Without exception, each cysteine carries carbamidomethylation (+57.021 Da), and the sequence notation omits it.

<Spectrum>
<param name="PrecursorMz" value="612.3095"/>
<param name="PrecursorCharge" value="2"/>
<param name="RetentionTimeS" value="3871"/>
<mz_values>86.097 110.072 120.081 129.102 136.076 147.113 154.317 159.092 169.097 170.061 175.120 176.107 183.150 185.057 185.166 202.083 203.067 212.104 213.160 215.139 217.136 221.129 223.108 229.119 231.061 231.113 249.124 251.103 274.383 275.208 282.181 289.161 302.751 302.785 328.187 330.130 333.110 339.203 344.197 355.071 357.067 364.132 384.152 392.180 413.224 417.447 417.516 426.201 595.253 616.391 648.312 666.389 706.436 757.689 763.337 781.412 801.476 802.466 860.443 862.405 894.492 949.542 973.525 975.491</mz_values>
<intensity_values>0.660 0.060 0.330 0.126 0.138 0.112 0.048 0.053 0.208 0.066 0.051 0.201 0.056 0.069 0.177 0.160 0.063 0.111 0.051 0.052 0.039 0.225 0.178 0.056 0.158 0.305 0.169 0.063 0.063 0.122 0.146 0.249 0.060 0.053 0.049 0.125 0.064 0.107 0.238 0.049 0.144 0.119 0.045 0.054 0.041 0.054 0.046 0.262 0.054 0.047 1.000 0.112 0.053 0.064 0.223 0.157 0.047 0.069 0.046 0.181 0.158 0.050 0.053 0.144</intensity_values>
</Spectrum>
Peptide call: FTLVDPFDGGR [near certain]
Chemical formula: C56H82N14O17 | Error: +5.1 ppm | Matched intensity: 48% | Protein: EG:100G10.7 protein (Spg7, O76867) | Residues: 326-336 | Precursor neutral mass: 1222.604 Da | Order not shown by the fragments: F1-T2, P6-D8
Assignments: 175.120 (y1), 289.161 (y3), 648.312 (y6), 763.337 (y7), 862.405 (y8), 975.491 (y9), 249.124 (b2), 231.113 (b2-H2O), 344.197 (b3-H2O), 221.129 (a2), 185.166 (internal LV-CO), 213.160 (internal LV), 215.139 (internal TL), 328.187 (internal LVD), 86.097 (imm. L/I), 120.081 (imm. F)

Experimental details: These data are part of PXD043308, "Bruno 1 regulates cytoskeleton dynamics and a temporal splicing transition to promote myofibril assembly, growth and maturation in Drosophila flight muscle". Sample source (organism): Drosophila melanogaster. Experimental condition: material: flight muscle. The proteins underwent trypsin digestion. These are HCD spectra acquired on Q Exactive HF.